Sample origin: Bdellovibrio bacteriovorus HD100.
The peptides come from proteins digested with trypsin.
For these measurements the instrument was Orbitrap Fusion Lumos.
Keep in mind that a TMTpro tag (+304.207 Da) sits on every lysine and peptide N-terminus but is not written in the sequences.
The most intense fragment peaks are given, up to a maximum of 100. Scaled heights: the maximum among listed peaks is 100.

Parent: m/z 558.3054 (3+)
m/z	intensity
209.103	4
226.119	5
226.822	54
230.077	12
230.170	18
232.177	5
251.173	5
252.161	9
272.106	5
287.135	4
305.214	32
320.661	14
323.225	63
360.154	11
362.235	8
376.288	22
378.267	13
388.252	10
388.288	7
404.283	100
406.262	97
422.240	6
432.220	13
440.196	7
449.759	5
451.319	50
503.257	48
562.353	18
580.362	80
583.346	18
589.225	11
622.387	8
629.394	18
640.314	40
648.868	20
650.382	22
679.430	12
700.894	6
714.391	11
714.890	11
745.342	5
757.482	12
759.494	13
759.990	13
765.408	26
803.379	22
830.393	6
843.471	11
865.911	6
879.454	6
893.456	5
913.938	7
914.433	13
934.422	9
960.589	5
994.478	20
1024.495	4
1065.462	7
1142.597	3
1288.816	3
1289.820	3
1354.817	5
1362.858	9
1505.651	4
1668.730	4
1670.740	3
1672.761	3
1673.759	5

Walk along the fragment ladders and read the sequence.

Precursor at m/z 558.3054 and 3+, hence neutral mass 1671.894 Da.

y-ion ladder, read starting at the C-terminus, from H2O plus a proton (19.018):
y1 451.319: +432.301 = K(+304.21)
y2 580.362: +129.043 = E
y3 679.430: +99.068 = V
Beyond the last y ion, up to the whole peptide (MH+): 993.47 = a gap, not read here

b series read N-terminus first; origin at a proton (1.007):
b1 406.262: +405.255 = T with the terminal +304.21
b3 650.382: +244.120 = a gap, perhaps F + P, or L/I + M
b4 765.408: +115.026 = D
b5 879.454: +114.046 = N
b6 994.478: +115.024 = D
From the last b ion up to MH+ less water: 660.41 = a gap, not read here

These steps get as far as T<gap 244.120>DNDVEK, leaving the gaps open.

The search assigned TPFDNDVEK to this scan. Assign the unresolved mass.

The gap of 244.120 is PF, calculated 244.121.
Total: 1671.896 Da calculated, 1671.894 Da from the precursor.

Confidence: confident, 99%
Annotated peaks: y1 (451.32), y2 (580.36), y3 (679.43), b1 (406.26), b3 (650.38), b4 (765.41), b5 (879.45), b6 (994.48), y2-H2O (562.35), y6-H2O^2 (503.26), a1 (378.27), a3 (622.39), internal PFD (360.15), internal PFDND (589.23), tag ion (305.21)